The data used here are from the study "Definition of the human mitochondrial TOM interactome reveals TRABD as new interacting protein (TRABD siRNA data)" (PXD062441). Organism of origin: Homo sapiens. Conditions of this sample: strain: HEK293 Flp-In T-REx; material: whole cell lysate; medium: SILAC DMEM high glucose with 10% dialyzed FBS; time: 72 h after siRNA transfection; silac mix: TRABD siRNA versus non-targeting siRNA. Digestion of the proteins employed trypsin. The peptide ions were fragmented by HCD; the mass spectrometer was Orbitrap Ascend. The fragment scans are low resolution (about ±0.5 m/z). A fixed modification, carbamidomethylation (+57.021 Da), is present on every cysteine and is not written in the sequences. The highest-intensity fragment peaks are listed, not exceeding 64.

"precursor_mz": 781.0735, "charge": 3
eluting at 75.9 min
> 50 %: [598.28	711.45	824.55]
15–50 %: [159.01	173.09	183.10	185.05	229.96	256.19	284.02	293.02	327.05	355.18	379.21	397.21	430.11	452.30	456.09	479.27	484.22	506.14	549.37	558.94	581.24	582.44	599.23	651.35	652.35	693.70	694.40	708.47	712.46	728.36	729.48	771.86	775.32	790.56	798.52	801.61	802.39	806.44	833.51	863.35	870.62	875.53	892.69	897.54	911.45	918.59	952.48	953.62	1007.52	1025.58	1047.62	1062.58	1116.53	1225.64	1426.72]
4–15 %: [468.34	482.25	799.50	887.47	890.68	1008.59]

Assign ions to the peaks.
185.05: y1 +R[+10.0083]; 397.21: y3 +PD; 484.22: y4 +S; 598.28: y5 +N; 711.45: y6 +L; 824.55: y7 +I; 953.62: y8 +E; 1116.53: y9 +Y; 558.94: y9++; 1426.72: y11 +FY; 355.18: b4; 468.34: b5 +L; 582.44: b6 +N; 729.48: b7 +F; 1062.58: b10 +SVF; 1225.64: b11 +Y; 379.21: y3-H2O; 581.24: y5-NH3; 806.44: y7-H2O; 897.54: b9-H2O; 256.19: a3; 775.32: parent-H2O+++; 599.23: y5 isotope; 712.46: y6 isotope

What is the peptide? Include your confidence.
LGLALNFSVFYYEILNSPDR[+10.0083] - confident, 99%

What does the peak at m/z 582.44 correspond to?
At m/z 582.44 the ion is b6, which denotes the first 6 residues (LGLALN), charge 1+.

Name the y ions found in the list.
y1, y3, y4, y5, y6, y7, y8, y9 and y11.

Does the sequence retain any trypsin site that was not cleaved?
Zero missed sites.